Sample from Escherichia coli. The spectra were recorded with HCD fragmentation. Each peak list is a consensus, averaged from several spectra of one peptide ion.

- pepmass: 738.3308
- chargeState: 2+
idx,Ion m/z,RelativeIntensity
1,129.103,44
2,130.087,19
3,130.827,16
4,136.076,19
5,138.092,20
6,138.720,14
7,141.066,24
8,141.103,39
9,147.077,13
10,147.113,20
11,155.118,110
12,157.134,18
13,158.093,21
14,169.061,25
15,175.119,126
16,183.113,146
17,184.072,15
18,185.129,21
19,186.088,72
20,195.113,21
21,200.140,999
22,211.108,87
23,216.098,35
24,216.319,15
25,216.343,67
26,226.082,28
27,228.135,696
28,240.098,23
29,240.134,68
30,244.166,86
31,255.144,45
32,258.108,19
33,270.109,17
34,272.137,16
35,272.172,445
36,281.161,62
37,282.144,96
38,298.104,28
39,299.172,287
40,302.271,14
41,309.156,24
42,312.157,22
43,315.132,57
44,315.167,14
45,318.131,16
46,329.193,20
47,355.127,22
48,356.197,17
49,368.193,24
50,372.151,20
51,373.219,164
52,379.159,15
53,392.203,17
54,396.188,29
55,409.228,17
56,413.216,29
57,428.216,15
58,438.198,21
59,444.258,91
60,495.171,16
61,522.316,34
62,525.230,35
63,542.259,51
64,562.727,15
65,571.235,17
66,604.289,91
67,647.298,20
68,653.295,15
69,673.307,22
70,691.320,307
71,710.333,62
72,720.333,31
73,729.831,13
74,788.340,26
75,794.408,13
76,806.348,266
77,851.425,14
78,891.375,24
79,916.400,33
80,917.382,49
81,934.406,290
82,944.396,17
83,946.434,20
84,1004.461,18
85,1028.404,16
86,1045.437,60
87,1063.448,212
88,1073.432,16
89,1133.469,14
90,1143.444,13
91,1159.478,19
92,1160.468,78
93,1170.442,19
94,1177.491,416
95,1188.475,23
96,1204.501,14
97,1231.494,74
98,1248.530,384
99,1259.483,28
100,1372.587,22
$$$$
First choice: NLANEQDSC[+57.0215]ATPR
Confidence in the match: very high
Modified residues: carbamidomethylation on C9
Formula: C57H94N20O24S
Calculated monoisotopic mass: 1474.6471 Da
Matched intensity: 79%
Bonds covered: 11 of 12
Marked peaks: 175.119 (y1+), 272.172 (y2+), 373.219 (y3+), 444.258 (y4+), 604.289 (y5+), 691.320 (y6+), 806.348 (y7+), 934.406 (y8+), 1063.448 (y9+), 1177.491 (y10+), 1248.530 (y11+), 228.135 (b2+), 299.172 (b3+), 413.216 (b4+), 542.259 (b5+), 1204.501 (b11+), 158.093 (y1-NH3+), 255.144 (y2-NH3+), 356.197 (y3-NH3+), 673.307 (y6-H2O+), 788.340 (y7-H2O+), 916.400 (y8-H2O+), 917.382 (y8-NH3+), 1045.437 (y9-H2O+), 1159.478 (y10-H2O+), 1160.468 (y10-NH3+), 1231.494 (y11-NH3+), 211.108 (b2-NH3+), 281.161 (b3-H2O+), 282.144 (b3-NH3+), 396.188 (b4-NH3+), 525.230 (b5-NH3+), 653.295 (b6-NH3+), 200.140 (a2+), 157.134 (internal-LA-CO), 185.129 (internal-LA), 186.088 (internal-AN), 240.098 (internal-EQ-H2O), 258.108 (internal-EQ), 315.132 (internal-ANE), 372.151 (internal-NEQ), 428.216 (internal-LANE)